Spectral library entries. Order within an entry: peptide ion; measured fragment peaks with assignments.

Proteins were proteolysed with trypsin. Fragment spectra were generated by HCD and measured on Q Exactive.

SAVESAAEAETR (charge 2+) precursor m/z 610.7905
86.097 [559] | 96.822 [96] | 101.071 [251] | 102.055 [147] "immonium E" | 113.071 [91]
115.087 [150] | 129.102 [436] | 131.081 [362] "a2" | 136.076 [424] | 143.081 [272]
143.118 [107] | 147.113 [222] | 159.076 [369] "b2" | 169.097 [119] | 175.119 [222] "y1"
185.129 [103] | 185.165 [100] | 193.097 [125] | 201.123 [192] | 213.124 [140]
214.118 [212] | 228.170 [123] | 229.118 [290] | 244.165 [149] | 258.145 [397] "b3"
259.092 [227] | 264.133 [96] | 276.167 [140] "y2" | 277.153 [99] | 314.171 [210]
322.187 [97] | 323.190 [120] | 338.171 [102] | 359.193 [273] "a4" | 387.186 [98] "b4"
404.146 [97] | 422.154 [147] | 476.248 [189] "y4" | 493.268 [115] | 545.311 [101]
546.308 [527] | 555.314 [92] | 556.310 [162] | 556.811 [230] | 557.312 [653]
558.301 [999] | 593.289 [95] | 601.285 [175] | 605.286 [199] "y5" | 676.325 [445] "y6"
709.378 [166] | 727.361 [103] | 733.401 [112] | 747.361 [325] "y7" | 790.403 [411]
799.447 [93] | 834.394 [812] "y8" | 865.348 [135] | 936.401 [195] | 963.436 [671] "y9"
967.492 [142] | 985.519 [159] | 1007.434 [104] | 1062.511 [98] "y10"
Posterior probability: 0.99

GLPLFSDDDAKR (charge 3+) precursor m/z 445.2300
101.071 [83] | 102.055 [90] | 120.081 [999] "immonium F" | 129.102 [233] | 130.086 [59]
136.076 [120] | 143.118 [834] "a2" | 147.113 [111] | 149.046 [57] | 157.134 [92]
158.092 [65] "y1-NH3" | 159.077 [80] | 167.056 [69] | 169.133 [101] | 171.113 [123] "b2"
173.129 [115] | 175.119 [443] "y1" | 183.149 [470] | 187.071 [57] | 187.629 [160] "y3++"
191.118 [483] | 199.180 [146] | 201.123 [139] | 207.112 [78] | 211.144 [273]
219.113 [364] | 228.134 [67] | 233.164 [95] | 246.156 [72] | 286.139 [72]
288.202 [90] | 289.156 [58] | 302.655 [59] "y5++" | 341.016 [73] | 345.224 [150]
359.028 [651] | 361.685 [78] | 374.250 [63] "y3" | 388.527 [379] "y10+++" | 403.685 [160] "y7++"
429.089 [101] | 440.209 [143] | 458.308 [141] | 476.281 [63] | 477.219 [459] "y8++"
489.275 [56] "y4" | 490.300 [99] | 500.297 [55] | 533.762 [186] "y9++" | 543.795 [120]
544.312 [71] | 572.351 [498] | 582.286 [133] "y10++" | 594.315 [60] | 603.384 [142]
604.303 [58] "y5" | 671.420 [511] | 675.375 [55] | 698.392 [55] | 718.409 [147]
719.314 [91] | 721.360 [112] | 806.362 [310] "y7" | 953.431 [214] "y8"
Posterior probability: 0.99